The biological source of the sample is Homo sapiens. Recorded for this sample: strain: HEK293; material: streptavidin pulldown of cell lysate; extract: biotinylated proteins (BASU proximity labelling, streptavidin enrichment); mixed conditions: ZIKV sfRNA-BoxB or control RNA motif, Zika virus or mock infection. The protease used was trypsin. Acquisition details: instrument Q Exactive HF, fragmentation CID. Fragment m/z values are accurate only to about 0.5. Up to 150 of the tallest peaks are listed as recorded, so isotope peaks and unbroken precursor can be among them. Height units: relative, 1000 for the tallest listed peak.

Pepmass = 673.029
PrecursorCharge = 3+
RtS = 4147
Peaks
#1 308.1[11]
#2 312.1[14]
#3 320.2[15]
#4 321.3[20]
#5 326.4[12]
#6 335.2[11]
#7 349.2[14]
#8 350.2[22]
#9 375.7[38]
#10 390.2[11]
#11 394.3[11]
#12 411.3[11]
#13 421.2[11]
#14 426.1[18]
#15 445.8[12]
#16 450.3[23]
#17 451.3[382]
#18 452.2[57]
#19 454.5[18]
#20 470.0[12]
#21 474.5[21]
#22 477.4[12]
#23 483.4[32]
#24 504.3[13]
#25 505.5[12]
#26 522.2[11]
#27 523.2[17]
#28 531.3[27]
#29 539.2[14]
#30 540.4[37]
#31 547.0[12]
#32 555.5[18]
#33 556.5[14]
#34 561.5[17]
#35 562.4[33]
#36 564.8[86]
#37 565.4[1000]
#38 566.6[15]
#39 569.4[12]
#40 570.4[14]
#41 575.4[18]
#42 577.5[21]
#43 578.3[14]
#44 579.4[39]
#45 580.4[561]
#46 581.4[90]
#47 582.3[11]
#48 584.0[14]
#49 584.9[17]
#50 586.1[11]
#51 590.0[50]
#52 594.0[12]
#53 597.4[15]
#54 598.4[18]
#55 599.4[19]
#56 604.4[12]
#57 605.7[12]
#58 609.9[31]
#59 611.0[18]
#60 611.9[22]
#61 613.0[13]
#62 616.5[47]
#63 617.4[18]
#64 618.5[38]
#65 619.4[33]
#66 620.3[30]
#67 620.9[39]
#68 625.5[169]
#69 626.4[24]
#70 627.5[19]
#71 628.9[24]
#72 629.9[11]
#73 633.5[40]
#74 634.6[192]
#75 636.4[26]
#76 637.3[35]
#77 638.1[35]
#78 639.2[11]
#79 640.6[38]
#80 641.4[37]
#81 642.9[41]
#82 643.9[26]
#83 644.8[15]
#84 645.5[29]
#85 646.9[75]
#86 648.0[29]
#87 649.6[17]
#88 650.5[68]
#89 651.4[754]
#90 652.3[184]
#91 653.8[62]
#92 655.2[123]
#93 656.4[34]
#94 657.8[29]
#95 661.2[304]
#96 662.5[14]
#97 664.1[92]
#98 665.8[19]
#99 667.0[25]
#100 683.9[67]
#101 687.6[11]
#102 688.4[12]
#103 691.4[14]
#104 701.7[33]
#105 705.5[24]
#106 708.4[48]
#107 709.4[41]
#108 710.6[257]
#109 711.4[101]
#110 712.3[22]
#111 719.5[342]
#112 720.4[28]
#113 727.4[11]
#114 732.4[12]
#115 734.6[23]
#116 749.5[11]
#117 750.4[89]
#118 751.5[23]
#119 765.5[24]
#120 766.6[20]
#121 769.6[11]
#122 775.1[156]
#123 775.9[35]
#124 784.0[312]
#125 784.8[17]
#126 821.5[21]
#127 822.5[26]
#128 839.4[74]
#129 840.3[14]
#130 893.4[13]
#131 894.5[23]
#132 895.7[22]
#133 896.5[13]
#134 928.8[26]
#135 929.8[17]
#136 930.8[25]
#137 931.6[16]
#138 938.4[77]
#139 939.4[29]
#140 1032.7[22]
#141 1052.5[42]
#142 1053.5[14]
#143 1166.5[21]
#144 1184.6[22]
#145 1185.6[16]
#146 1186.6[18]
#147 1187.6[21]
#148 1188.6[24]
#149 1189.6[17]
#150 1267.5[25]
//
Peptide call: AHLM[Oxidation]EIQVNGGTVAEK[TMTpro], 0.95
Monoisotopic mass: 2016.0635 Da
Matched intensity: 49%
Backbone bonds with an ion: 9 of 15
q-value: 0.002
Source protein: Large ribosomal subunit protein uL3 (RPL3, P39023)
Residues: 178-193
Order not shown by the fragments: A1-I6
Peak annotations: y1 = 451.3, y2 = 580.4, y3 = 651.4, y4 = 750.4, y8^2 = 540.4, y9^2 = 590.0, y10^2 = 653.8, b7 = 839.4, b8 = 938.4, b9 = 1052.5, b11 = 1166.5, b12 = 1267.5, b12^2 = 634.6, b13^2 = 683.9, b14^2 = 719.5, b15^2 = 784.0, b12-18^2 = 625.5, y11^2 or b14-18^2 = 710.6, y12^2 or b15-18^2 = 775.1, y1 13C = 452.2, y2 13C = 581.4, y3 13C = 652.3, y4 13C = 751.5, b7 13C = 840.3, b8 13C = 939.4, b9 13C = 1053.5